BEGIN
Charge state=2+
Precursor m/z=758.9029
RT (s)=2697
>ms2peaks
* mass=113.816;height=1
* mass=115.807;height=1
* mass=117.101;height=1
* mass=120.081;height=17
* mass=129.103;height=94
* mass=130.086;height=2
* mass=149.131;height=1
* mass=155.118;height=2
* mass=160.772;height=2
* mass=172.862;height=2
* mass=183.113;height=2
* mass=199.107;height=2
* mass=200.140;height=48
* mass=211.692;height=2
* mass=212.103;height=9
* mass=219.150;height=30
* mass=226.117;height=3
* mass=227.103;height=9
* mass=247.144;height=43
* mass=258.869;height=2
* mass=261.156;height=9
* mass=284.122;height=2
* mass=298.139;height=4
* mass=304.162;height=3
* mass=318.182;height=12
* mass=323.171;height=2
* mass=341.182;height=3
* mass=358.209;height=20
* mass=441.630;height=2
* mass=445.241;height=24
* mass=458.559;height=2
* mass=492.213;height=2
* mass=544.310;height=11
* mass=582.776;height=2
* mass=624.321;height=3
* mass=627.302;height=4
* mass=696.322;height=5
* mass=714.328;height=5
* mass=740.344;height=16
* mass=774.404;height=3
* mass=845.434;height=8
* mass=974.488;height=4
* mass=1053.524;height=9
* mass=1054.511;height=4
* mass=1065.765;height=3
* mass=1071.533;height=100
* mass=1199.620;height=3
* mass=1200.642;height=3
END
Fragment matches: 261.156 y2 +NK | 358.209 y3 +P | 445.241 y4 +S | 544.310 y5 +V | 774.404 y7 +TE | 845.434 y8 +A | 974.488 y9 +E | 1071.533 y10 +P | 1199.620 y11 +K | 247.144 b2 +VF | 318.182 b3 +A | 129.103 y1-H2O | 130.086 y1-NH3 | 341.182 y3-NH3 | 1053.524 y10-H2O | 1054.511 y10-NH3 | 219.150 a2 | 199.107 int PE-CO | 200.140 int AK | 212.103 int PN | 227.103 int PE | 298.139 int PEA | 627.302 int PEATEV | 120.081 imm(F)
Putative peptide: VFAKPEATEVSPNK (confident)
Modified residues: none
Mass error: -1.4 ppm
Intensity explained: 87%
Bonds covered: 10 of 13
From protein: Basal cell adhesion molecule (BCAM, P50895)
Location: 143-156
Protein's organism: Homo sapiens
Precursor neutral mass: 1515.791 Da
Order not shown by the fragments: V1-F2, T8-E9, N13-K14

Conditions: Derived from Homo sapiens. Acquired with HCD fragmentation.